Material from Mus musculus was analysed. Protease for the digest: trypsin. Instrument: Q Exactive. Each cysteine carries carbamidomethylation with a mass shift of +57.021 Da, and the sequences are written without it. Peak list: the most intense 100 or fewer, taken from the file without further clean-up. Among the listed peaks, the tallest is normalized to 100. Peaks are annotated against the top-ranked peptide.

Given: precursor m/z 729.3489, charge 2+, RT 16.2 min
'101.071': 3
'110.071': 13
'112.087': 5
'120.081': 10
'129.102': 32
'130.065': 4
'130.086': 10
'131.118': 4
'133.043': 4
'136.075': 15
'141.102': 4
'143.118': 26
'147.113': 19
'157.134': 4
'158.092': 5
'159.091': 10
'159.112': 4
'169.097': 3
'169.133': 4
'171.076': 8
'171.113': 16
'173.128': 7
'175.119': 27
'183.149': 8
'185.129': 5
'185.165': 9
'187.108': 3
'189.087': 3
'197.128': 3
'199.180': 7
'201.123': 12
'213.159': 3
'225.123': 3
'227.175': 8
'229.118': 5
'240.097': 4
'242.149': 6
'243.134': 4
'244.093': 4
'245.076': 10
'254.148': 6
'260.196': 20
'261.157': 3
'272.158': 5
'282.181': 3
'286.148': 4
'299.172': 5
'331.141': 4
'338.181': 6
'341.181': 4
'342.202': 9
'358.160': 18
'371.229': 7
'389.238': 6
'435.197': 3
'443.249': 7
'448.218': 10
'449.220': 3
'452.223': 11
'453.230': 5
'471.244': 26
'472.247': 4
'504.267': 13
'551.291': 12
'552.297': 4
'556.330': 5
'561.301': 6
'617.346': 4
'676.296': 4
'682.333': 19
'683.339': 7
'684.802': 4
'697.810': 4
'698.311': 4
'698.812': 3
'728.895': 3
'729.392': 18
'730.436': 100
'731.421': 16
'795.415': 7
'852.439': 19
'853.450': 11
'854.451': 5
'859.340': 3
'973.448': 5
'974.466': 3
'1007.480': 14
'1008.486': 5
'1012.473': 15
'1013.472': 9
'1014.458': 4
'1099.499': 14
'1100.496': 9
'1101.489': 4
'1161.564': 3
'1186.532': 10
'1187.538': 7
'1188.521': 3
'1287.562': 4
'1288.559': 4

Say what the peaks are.
175.119 y1 +R; 338.181 y2 +Y; 452.223 y3 +N; 551.291 y4 +V; 682.333 y5 +M; 795.415 y6 +L; 852.439 y7 +G; 1012.473 y8 +C; 1099.499 y9 +S; 1186.532 y10 +S; 171.113 b2 +GL; 272.158 b3 +T; 158.092 y1-17; 435.197 y3-17; 254.148 b3-18; 341.181 b4-18; 143.118 a2; 331.141 internal CGL; 112.087 immonium R-17; 133.043 immonium C(cam); 136.075 immonium Y; 453.230 y3+i; 552.297 y4+i; 683.339 y5+i; 853.450 y7+i; 854.451 y7+2i; 1013.472 y8+i; 1100.496 y9+i; 1187.538 y10+i

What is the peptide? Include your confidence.
GLTSSCGLMVNYR, 99%

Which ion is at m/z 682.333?
Peak at m/z 682.333, assigned y5: the last 5 residues (MVNYR), charge 1+.